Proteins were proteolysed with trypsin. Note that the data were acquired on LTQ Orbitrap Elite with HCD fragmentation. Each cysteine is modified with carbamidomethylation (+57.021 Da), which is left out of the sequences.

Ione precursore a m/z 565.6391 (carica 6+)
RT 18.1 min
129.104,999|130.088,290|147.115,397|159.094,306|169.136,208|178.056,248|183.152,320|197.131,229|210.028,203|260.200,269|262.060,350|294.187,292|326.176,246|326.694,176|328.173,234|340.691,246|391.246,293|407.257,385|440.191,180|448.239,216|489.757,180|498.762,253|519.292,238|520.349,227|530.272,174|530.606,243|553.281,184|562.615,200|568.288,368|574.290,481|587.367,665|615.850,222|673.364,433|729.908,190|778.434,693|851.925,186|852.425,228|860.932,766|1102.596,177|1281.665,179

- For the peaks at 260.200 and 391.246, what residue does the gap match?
  Measured gap 131.046 versus residue mass 131.040: a match to methionine (M).

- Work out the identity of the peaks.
  147.115 y1
260.200 y2
391.246 y3
587.367 y5
294.187 y5^2
1102.596 y9
615.850 y10^2
673.364 y11^2
729.908 y12^2
778.434 y13^2
519.292 y13^3
407.257 b3
340.691 b5^2
448.239 b7^2
498.762 b8^2
1281.665 b10
860.932 b14^2
574.290 b14^3
129.104 y1-H2O
130.088 y1-NH3
489.757 b8-H2O^2
851.925 b14-H2O^2
852.425 b14-NH3^2
169.136 int(PV-CO)
197.131 int(PV)
326.176 int(PID)
328.173 int(PVM)
440.191 int(HSTN)
159.094 imm(W)

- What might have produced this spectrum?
  LRHLCTNTWVHSTNIPIDKEEEKPVMLK
Conf.: 0.90

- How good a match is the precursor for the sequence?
  Calculated m/z: 565.6311; error: +14.1 ppm.

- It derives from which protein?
  Inositol 1,4,5-trisphosphate-gated calcium channel ITPR1 (Itpr1, P11881), residues 390 to 417.

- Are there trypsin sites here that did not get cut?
  Missed cleavages: 2; C-terminal to R2 and K19.

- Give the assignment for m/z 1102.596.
  The m/z 1102.596 peak is y9, meaning the last 9 residues (EEEKPVMLK), charge 1+.